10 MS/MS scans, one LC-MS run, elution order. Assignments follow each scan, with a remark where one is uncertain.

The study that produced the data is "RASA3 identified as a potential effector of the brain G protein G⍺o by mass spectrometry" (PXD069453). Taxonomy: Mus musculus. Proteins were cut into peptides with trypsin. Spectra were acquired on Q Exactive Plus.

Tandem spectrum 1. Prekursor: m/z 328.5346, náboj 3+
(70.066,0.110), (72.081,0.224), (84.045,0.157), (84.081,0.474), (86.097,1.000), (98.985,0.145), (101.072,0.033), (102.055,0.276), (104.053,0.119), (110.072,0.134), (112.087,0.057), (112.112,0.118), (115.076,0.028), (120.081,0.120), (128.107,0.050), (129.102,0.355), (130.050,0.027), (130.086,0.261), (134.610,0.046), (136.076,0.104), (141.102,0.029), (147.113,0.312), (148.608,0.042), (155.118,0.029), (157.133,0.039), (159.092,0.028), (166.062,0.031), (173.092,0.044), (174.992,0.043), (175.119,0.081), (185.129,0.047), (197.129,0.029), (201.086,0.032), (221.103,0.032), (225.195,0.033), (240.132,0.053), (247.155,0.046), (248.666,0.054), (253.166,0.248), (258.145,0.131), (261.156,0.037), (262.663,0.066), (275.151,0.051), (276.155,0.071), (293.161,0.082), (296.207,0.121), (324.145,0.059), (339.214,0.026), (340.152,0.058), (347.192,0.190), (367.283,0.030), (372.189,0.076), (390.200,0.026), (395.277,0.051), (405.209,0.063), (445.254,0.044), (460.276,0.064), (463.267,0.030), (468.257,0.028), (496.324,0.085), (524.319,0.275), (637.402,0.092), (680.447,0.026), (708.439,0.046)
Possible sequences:
1. (+26)-LRVELAEK (likely)
Measured neutral mass: 982.582 Da
Fragment matches:
mz,ion
86.097,imm L/I
84.081,imm K-NH3
129.102,y(1)-H2O
147.113,y(1)
102.055,imm E
524.319,b(4)
130.086,y(1)-NH3
72.081,imm V
347.192,y(3)
84.045,imm E-H2O
258.145,y(2)-H2O
296.207,b(2)
112.112,a(1)
637.402,b(5)
496.324,a(4)
276.155,y(2)
262.663,b(4)++
460.276,y(4)
112.087,imm R-NH3
395.277,b(3)
185.129,internal LA
708.439,b(6)
173.092,internal AE-CO
148.608,b(2)++
157.133,internal LA-CO
201.086,internal AE
367.283,a(3)
680.447,a(6)

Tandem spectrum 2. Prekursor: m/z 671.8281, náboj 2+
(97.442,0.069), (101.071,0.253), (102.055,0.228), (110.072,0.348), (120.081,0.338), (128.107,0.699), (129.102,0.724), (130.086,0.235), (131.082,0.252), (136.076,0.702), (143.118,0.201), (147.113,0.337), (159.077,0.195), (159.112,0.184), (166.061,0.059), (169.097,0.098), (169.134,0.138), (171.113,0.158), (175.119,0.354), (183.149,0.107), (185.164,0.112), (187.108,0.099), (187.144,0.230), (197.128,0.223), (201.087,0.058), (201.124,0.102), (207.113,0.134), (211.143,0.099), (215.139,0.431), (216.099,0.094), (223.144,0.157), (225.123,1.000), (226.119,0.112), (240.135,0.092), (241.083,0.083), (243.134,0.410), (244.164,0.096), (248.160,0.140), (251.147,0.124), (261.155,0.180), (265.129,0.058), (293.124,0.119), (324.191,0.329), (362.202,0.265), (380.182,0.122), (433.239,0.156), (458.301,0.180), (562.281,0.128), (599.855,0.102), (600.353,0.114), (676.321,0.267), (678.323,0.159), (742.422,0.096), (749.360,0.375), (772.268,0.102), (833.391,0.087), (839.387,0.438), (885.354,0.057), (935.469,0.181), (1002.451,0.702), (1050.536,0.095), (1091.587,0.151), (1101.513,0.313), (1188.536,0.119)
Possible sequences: unknown
Measured neutral mass: 1341.642 Da

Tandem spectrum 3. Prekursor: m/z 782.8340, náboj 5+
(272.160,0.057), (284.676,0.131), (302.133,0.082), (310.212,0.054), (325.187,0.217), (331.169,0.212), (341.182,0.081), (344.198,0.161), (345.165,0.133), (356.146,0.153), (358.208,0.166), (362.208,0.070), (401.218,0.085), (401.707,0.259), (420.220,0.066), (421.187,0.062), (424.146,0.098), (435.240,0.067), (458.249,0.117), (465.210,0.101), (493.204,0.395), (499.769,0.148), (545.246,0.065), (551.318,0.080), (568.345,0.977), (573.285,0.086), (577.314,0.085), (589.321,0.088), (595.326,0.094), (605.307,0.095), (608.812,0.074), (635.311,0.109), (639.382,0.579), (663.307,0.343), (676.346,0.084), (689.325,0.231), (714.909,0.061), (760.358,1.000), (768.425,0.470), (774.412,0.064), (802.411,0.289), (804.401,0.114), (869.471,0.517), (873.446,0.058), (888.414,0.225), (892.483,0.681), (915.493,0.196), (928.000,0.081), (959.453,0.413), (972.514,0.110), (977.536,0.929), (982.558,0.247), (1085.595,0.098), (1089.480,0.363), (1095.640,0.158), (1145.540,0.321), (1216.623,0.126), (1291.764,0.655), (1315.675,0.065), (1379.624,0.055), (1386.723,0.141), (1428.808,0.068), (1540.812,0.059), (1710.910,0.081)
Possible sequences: no peptide assigned
Measured neutral mass: 3909.134 Da

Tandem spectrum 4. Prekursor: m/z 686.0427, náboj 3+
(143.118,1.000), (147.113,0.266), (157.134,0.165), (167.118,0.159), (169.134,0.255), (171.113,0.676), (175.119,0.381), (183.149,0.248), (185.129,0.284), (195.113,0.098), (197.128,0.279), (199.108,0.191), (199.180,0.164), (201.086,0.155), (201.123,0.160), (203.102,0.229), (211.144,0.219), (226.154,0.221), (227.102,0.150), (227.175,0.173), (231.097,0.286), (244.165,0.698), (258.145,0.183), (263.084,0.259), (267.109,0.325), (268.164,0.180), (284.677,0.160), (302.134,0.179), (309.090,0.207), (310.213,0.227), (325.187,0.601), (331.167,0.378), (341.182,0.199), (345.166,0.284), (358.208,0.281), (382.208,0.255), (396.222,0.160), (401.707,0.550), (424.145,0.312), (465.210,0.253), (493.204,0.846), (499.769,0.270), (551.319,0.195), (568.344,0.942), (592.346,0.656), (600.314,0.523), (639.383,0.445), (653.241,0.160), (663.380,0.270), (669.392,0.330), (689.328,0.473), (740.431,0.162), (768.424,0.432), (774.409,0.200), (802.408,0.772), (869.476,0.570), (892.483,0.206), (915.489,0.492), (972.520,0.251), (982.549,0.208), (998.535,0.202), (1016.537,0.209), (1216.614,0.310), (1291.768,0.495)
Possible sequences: unidentified
Measured neutral mass: 2055.106 Da

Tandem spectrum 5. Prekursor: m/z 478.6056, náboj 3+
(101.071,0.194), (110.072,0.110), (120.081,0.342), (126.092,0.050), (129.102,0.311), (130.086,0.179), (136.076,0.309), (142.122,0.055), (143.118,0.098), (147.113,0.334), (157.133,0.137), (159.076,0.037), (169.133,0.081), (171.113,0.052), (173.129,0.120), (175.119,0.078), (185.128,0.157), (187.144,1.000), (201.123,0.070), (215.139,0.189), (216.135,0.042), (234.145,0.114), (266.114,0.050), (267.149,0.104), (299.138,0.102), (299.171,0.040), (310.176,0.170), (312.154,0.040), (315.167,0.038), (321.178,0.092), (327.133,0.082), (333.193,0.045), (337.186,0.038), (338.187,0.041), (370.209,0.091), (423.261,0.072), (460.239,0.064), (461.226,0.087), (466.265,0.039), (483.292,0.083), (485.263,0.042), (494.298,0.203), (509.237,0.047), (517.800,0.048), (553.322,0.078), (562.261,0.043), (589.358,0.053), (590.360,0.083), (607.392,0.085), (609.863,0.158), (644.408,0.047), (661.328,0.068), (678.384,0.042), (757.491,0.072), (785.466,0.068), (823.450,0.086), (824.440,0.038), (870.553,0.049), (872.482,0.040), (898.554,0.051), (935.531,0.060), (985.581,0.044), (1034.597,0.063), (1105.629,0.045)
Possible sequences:
1. (ac)-KQALQDTLALYK (likely)
2. K(ac)QALQDTLALYK (unlikely)
Species: Mus musculus
Measured neutral mass: 1432.795 Da
Fragment matches (best match):
mz,ion
147.113,y(1)
129.102,y(1)-H2O
136.076,imm Y
494.298,y(4)
101.071,imm Q
130.086,y(1)-NH3
310.176,y(2)
143.118,a(1)
370.209,b(3)
823.450,y(7)
590.360,y(5)-NH3
483.292,b(4)
423.261,y(3)
171.113,b(1)
299.171,b(2)
466.265,b(4)-NH3

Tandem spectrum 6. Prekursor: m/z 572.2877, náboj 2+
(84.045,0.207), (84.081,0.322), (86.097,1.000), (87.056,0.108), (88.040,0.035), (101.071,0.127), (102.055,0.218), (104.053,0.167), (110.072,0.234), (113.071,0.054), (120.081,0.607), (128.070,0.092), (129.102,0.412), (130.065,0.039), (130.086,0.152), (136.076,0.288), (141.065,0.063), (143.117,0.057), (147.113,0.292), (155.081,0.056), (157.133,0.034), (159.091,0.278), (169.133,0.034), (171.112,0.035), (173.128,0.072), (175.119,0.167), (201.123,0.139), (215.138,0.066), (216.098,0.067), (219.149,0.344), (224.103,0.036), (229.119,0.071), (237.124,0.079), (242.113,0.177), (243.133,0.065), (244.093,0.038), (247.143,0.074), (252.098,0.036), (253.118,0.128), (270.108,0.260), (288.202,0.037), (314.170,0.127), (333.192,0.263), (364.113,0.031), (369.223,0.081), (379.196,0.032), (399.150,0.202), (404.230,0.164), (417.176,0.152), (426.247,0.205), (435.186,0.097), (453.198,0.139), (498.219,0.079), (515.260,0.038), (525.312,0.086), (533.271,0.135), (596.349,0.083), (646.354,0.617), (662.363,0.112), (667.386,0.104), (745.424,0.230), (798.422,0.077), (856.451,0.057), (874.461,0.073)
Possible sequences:
1. (+26)-ENEVLEAWK (probable)
Mass error: +0.1 ppm
Intensity explained: 60%
Backbone bonds with an ion: 7 of 8
Species: Mus musculus
Measured neutral mass: 1142.561 Da
Fragment matches:
mz,ion
86.097,imm L/I
646.354,y(5)
129.102,y(1)-H2O
84.081,imm K-NH3
147.113,y(1)
159.091,imm W
333.192,y(2)
270.108,b(2)
745.424,y(6)
102.055,imm E
84.045,imm E-H2O
399.150,b(3)
242.113,a(2)
404.230,y(3)
130.086,y(1)-NH3
201.123,internal EV-CO
533.271,y(4)
314.170,internal LEA
87.056,imm N
128.070,a(1)
498.219,b(4)
874.461,y(7)
229.119,internal EV
216.098,internal NE-CO
215.138,internal LE-CO
243.133,internal LE
856.451,y(7)-H2O
515.260,y(4)-H2O
244.093,internal NE
252.098,b(2)-H2O

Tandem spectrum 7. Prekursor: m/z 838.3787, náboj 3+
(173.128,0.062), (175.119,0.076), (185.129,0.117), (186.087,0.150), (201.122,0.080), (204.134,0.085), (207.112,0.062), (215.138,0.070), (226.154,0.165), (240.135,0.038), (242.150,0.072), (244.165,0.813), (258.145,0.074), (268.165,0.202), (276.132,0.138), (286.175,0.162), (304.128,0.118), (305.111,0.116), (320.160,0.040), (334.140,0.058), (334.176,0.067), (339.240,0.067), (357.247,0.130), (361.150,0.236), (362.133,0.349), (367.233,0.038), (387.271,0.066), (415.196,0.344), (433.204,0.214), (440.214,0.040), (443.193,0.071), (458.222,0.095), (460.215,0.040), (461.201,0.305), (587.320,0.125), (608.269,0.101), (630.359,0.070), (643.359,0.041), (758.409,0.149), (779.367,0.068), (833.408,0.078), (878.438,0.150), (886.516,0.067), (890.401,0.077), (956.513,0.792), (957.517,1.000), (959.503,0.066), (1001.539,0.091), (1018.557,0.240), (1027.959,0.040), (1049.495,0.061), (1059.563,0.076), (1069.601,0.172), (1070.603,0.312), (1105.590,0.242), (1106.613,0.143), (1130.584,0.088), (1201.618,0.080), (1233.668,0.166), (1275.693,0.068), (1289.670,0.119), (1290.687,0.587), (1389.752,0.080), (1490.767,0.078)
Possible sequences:
1. (+26)-YNGVFQEC(cam)C(cam)QAEDKGAC(cam)LLPK (probable)
Mass error: -1.7 ppm
Intensity explained: 23%
Backbone bonds with an ion: 11 of 20
Species: Bos taurus
Measured neutral mass: 2512.114 Da
Fragment matches:
mz,ion
244.165,y(2)
361.150,b(3)
226.154,y(2)-H2O
758.409,y(7)
276.132,a(2)
357.247,y(3)
304.128,b(2)
1001.539,y(9)
1130.584,y(10)
1201.618,y(11)
443.193,b(4)-NH3
630.359,y(5)
339.240,y(3)-H2O
886.516,y(8)
460.215,b(4)

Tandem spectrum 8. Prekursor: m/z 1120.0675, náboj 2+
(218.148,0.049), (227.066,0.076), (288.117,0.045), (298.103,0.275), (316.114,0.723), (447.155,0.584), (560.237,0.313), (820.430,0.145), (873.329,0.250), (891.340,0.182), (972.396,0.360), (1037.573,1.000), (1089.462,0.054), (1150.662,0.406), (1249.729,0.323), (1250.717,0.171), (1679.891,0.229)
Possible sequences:
1. (ac)-DSAMIDDTVVIPSHQVSALAK (possible)
Measured neutral mass: 2238.120 Da
Fragment matches:
mz,ion
1037.573,y(10)
316.114,b(3)
447.155,b(4)
1150.662,y(11)
972.396,b(9)-H2O
1249.729,y(12)
560.237,b(5)
298.103,b(3)-H2O
873.329,b(8)-H2O
1679.891,y(16)
891.340,b(8)
227.066,b(2)-H2O
1089.462,b(10)
218.148,y(2)
288.117,a(3)

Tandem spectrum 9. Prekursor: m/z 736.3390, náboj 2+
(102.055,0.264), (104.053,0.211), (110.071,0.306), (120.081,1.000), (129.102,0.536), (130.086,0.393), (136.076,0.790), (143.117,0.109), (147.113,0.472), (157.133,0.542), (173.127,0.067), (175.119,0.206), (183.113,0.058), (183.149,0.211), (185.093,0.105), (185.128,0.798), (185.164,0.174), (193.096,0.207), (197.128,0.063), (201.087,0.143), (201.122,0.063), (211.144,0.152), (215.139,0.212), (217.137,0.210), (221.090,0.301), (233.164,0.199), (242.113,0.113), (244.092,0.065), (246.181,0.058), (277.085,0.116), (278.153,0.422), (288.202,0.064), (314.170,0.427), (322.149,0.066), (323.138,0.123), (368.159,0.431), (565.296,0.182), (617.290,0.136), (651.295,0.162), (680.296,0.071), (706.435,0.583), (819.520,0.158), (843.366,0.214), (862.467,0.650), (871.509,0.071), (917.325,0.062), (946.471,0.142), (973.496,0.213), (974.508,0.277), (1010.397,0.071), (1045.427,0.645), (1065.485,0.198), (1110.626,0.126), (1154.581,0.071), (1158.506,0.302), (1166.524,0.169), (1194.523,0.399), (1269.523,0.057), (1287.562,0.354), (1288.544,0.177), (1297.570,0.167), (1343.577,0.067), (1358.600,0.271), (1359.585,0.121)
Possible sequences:
1. LAEISDVWEEMK + a sodium ion in place of a proton (+21.982 Da) (site open) (probable)
Species: Mus musculus
Measured neutral mass: 1470.663 Da
Fragment matches:
mz,ion
185.128,b(2)
1045.427,y(8)
157.133,a(2)
129.102,y(1)-H2O
147.113,y(1)
314.170,b(3)
278.153,y(2)
1194.523,b(10)
130.086,y(1)-NH3
1287.562,y(10)
1158.506,y(9)
1358.600,y(11)
102.055,imm E
104.053,imm M
1065.485,b(9)
651.295,b(6)

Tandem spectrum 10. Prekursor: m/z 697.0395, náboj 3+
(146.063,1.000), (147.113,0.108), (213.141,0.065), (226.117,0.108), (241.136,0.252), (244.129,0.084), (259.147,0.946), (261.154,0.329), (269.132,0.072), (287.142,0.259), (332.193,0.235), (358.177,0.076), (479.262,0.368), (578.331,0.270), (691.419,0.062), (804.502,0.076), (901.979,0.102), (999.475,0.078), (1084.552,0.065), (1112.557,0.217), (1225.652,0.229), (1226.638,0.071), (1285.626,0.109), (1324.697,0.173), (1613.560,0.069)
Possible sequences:
1. (+26)-M(ox)LAEDELRDAVLLVFANK (probable)
Mass error: +2.0 ppm
Intensity explained: 76%
Backbone bonds with an ion: 9 of 17
Measured neutral mass: 2088.097 Da
Fragment matches:
mz,ion
146.063,a(1)
259.147,a(2)
479.262,y(4)
261.154,y(2)
578.331,y(5)
287.142,b(2)
332.193,y(3)
1285.626,b(11)
147.113,y(1)
901.979,y(16)++
244.129,y(2)-NH3
804.502,y(7)
358.177,b(3)
269.132,b(2)-H2O
691.419,y(6)